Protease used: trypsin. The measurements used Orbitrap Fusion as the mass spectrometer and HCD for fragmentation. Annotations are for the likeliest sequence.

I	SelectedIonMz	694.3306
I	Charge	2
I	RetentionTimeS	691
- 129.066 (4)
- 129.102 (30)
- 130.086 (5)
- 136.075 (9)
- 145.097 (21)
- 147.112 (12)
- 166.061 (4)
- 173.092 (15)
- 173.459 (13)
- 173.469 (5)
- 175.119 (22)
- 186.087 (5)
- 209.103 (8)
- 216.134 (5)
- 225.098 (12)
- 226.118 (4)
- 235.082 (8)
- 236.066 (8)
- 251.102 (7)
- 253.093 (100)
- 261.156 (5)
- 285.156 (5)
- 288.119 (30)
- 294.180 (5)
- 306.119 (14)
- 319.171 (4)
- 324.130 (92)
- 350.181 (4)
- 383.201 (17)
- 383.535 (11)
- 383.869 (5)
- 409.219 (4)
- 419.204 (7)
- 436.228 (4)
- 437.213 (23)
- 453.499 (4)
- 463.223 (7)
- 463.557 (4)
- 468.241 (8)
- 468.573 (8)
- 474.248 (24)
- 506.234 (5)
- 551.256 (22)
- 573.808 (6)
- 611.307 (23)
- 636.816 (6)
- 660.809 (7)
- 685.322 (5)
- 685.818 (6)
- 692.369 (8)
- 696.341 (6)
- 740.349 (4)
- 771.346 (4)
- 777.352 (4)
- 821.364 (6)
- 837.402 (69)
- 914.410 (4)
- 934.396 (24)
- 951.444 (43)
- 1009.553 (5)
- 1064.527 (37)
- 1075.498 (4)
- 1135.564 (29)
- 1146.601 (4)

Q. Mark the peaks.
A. 175.12 y1 +R, 474.25 y4 +PAM, 611.31 y5 +H, 740.35 y6 +E, 837.40 y7 +P, 419.20 y7++, 951.44 y8 +N, 1064.53 y9 +L, 1135.56 y10 +A, 636.82 y11++ +H, 253.09 b2 +DH, 324.13 b3 +A, 437.21 b4 +L, 551.26 b5 +N, 777.35 b7 +PE, 914.41 b8 +H, 506.23 b9++ +P, 235.08 b2-H2O, 306.12 b3-H2O, 225.10 a2, 409.22 a4, 685.32 precursor-H2O++, 685.82 precursor-NH3++, 209.10 internal-HA, 436.23 internal-HALN

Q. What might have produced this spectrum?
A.
1. DHALNPEHPAMR | firm

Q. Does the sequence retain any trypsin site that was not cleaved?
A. The peptide contains none.

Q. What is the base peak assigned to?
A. Ion b2 is the peak at m/z 253.093: the first 2 residues (DH), charge 1+.